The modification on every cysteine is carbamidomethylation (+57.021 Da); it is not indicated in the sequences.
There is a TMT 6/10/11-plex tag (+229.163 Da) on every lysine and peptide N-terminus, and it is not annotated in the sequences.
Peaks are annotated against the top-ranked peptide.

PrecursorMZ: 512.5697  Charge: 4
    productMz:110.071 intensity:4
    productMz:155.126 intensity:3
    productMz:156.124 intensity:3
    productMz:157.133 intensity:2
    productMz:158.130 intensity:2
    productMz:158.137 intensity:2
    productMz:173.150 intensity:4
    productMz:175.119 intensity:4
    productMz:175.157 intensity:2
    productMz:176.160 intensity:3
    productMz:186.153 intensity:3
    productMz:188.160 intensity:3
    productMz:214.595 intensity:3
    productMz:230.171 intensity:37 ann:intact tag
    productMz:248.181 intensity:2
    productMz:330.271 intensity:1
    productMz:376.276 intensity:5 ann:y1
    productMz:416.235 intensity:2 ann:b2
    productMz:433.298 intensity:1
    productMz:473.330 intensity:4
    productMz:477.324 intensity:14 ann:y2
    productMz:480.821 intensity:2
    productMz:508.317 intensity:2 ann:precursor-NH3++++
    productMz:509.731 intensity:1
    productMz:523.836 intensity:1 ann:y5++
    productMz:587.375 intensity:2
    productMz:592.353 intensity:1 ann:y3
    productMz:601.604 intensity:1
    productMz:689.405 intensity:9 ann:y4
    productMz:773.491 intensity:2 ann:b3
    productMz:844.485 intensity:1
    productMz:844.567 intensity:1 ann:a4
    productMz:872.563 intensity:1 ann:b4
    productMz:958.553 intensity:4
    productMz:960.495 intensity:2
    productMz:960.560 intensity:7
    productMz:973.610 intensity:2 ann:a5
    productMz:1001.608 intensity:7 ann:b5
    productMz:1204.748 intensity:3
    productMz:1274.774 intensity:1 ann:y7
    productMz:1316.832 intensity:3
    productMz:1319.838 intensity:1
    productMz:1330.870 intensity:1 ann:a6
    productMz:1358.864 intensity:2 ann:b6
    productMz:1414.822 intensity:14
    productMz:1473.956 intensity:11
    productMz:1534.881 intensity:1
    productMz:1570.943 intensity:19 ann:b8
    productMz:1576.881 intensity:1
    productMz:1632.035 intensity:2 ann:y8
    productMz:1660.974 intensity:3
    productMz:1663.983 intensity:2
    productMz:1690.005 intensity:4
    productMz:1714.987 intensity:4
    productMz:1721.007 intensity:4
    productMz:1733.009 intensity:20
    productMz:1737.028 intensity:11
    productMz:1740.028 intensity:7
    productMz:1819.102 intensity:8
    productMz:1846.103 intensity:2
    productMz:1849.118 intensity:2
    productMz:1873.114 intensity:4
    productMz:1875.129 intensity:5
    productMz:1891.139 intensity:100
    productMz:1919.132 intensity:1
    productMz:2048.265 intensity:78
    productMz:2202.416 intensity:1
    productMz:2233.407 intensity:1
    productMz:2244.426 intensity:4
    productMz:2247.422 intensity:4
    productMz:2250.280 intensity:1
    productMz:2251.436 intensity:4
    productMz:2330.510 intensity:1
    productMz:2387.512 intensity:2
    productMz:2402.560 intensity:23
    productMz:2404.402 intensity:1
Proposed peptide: GEKVEKPDTK, 90%
PTMs: only the fixed ones; Monoisotopic mass: 2046.2496 Da; Precursor mass error: +0.0 ppm; Share of listed intensity explained: 21%; Bond coverage: 8 of 9; Measured neutral mass: 2046.250 Da; Order taken from the database: G1-E2

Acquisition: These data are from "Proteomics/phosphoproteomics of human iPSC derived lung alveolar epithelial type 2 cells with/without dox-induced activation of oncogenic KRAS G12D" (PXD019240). The sample under study is from Homo sapiens. Enzyme: trypsin. For these measurements the instrument was Q Exactive HF-X. The software merged each recognised isotope cluster into one peak at charge 1.